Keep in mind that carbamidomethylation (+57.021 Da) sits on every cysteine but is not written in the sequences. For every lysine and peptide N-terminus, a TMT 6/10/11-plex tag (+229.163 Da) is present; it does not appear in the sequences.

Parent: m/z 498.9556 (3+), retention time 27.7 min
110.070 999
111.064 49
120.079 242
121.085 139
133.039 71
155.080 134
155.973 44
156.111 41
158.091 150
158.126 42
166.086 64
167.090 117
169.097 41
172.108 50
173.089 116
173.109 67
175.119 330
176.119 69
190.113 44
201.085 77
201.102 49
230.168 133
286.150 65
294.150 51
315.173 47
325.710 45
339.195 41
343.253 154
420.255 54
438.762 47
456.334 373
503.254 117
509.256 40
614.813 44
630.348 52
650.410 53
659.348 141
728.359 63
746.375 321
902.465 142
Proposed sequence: ILHGVSGVAEAGR
How sure: 0.99
Modified residues: only the fixed ones | Chemical formula: C62[13C]4H112N19[15N]O19 | Share of listed intensity explained: 67% | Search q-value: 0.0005 | Source protein: ABC transporter domain-containing protein (HaLaN_20901, A0A699ZX30) | Location: 32-44 | Residues whose order the peaks leave open: G7-V8, A9-G12
Assigned peaks: 175.119 = y1; 503.254 = y5; 659.348 = y7; 746.375 = y8; 902.465 = y10; 343.253 = b1; 456.334 = b2; 650.410 = b4; 325.710 = b4++; 158.091 = y1-NH3; 286.150 = y3-NH3; 728.359 = y8-H2O; 173.089 = int(AE-CO); 201.085 = int(AE); 110.070 = immonium H; 230.168 = intact tag

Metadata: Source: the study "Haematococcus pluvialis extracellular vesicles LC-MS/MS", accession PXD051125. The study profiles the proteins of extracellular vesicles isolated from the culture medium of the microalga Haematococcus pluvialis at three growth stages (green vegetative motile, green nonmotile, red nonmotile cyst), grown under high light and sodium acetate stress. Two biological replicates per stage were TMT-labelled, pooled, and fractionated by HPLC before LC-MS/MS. Sample conditions: organism: Haematococcus pluvialis; material: extracellular vesicles from culture medium; treatment: high light (350 µmol/m2/s) and sodium acetate (45 mM) stress; extract: exosome protein extraction kit, tryptic peptides; method: TMT labelling, HPLC fractionation, LC-MS/MS. Proteins were subjected to digestion with trypsin.